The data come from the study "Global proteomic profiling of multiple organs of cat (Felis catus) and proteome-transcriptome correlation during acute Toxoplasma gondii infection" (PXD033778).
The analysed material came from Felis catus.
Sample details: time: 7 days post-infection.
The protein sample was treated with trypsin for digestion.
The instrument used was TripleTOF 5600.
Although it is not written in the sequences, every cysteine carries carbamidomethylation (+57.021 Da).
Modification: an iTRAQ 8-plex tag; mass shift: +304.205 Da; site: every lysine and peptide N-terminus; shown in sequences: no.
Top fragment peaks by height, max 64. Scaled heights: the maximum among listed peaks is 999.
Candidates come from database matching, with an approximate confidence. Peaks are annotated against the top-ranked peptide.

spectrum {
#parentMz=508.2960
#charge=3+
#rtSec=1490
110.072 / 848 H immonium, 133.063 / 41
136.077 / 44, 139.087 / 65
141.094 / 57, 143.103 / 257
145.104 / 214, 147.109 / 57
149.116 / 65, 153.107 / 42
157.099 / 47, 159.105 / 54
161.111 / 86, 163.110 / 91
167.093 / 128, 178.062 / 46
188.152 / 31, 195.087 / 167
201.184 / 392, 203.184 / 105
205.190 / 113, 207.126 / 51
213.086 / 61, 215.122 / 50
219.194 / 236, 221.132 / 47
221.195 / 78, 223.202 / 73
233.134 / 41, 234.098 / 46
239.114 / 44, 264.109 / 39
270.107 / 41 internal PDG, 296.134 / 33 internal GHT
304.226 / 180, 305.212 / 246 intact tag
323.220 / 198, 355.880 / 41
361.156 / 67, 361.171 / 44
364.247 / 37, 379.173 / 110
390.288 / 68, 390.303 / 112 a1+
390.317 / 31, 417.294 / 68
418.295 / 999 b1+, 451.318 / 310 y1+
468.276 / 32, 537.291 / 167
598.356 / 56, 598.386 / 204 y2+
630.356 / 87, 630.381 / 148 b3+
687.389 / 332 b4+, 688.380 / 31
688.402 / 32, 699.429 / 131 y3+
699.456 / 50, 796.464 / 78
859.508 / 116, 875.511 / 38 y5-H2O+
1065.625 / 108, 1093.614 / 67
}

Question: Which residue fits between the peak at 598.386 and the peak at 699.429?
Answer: That is a gap of 101.043, so it matches threonine (T) (residue mass 101.048).

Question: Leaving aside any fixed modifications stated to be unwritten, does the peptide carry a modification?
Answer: No modification to report.

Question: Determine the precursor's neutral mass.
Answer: The expression (m/z − 1.00728) × 3 evaluates to 1521.866 Da.

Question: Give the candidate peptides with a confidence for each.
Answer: {"LPDGHTFK": "99%"}

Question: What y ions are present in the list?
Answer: y1, y2 and y3.

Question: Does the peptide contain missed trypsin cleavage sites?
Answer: No site was missed.

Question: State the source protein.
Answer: Galectin (LGALS1, A0ABI8A295), residues 166 to 173.